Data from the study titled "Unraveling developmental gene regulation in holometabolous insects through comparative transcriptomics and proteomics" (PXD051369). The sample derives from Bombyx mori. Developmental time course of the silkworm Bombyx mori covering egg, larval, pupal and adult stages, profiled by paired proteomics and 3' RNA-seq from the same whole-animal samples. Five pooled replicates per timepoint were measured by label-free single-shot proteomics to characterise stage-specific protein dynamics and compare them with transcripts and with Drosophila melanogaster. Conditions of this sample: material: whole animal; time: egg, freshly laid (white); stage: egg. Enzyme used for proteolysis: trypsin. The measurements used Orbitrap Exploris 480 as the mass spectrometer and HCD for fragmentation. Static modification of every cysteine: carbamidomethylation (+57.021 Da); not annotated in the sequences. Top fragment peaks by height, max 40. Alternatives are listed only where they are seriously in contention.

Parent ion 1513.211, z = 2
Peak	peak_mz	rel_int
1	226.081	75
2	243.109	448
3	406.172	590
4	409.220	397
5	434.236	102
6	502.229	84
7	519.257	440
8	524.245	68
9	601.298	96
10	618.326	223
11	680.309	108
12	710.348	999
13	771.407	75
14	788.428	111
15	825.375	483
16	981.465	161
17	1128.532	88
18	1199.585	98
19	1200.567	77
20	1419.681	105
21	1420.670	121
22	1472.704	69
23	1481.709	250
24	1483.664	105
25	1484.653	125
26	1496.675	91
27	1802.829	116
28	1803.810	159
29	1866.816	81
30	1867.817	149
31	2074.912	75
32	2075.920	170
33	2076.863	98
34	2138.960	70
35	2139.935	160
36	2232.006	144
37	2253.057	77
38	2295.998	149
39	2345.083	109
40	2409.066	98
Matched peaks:
m/z 226.081: b2-NH3
m/z 243.109: b2
m/z 406.172: b3
m/z 409.220: y3
m/z 502.229: b4-NH3
m/z 519.257: b4
m/z 524.245: y4
m/z 601.298: b5-NH3
m/z 618.326: b5
m/z 710.348: y6
m/z 771.407: b7-NH3
m/z 788.428: b7
m/z 825.375: y7
m/z 981.465: y9
m/z 1128.532: y10
m/z 1483.664: y13
m/z 1866.816: y17
m/z 1867.817: y17 13C
m/z 2074.912: y20-CH4SO
m/z 2075.920: y20-CH4SO 13C
Best match: NQYLVLGVGTNPNGDHM(ox)AFGVN(deam)SVDSFR
ID confidence: 0.95
Competing matches: NQYLVLGVGTNPNGDH(ox)MAFGVN(deam)SVDSFR, 0.05
Molecular formula: C131H197N37O44S; Calculated mass: 3024.4036 Da; Intensity explained: 68%; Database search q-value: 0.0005; Order taken from the database: N1-Q2, L6-G7, V8-N11, P12-D15, H16-A18, G20-V21, S23-V24, S26-R28